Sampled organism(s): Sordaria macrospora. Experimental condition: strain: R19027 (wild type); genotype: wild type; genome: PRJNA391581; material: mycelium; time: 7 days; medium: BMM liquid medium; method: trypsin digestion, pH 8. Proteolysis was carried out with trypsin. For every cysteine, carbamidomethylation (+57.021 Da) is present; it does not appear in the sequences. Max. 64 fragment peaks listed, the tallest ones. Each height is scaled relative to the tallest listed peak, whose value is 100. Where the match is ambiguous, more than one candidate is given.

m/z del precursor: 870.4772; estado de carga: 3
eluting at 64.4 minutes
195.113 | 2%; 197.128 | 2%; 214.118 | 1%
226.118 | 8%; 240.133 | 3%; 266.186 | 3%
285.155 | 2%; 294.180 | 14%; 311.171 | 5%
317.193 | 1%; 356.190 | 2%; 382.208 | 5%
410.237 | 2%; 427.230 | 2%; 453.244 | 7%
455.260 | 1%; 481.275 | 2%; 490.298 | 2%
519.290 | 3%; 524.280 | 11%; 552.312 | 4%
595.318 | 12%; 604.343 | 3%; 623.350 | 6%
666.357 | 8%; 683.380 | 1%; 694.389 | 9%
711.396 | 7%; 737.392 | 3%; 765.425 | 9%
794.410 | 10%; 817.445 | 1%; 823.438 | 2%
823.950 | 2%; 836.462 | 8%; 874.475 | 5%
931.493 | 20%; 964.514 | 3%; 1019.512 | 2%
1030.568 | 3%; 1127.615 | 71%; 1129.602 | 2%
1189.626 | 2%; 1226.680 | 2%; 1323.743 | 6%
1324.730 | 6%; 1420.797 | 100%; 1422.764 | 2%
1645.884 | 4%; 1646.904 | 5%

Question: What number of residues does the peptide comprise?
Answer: Its length is 30 residues.

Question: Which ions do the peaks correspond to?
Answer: 195.11 PP internal, 197.13 VP internal, 214.12 AAA internal, 226.12 QP internal, 240.13 PAA internal, 285.16 AAAA internal, 294.18 PPV internal, 311.17 PAAA internal, 317.19 y3, 382.21 PAAAA internal, 410.24 b5, 453.24 PAAAAA internal, 481.28 b6, 490.30 PPVPV internal, 519.29 PQPPV internal, 552.31 b7, 604.34 y6, 623.35 b8, 694.39 b9, 765.43 b10, 817.45 y9, 836.46 b11, 874.48 y10, 931.49 y11, 964.51 b12, 1030.57 y12, 1127.62 y13, 1189.63 b14, 1226.68 y14, 1323.74 y15, 1420.80 y16, 1645.88 y18

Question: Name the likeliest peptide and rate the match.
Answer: AVPAAAAAAAAQPQPPVPVGGGGVSSIAAR (almost certain)

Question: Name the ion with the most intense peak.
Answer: mz=1420.797; ion=y16; description=the last 16 residues (PPVPVGGGGVSSIAAR), charge 1+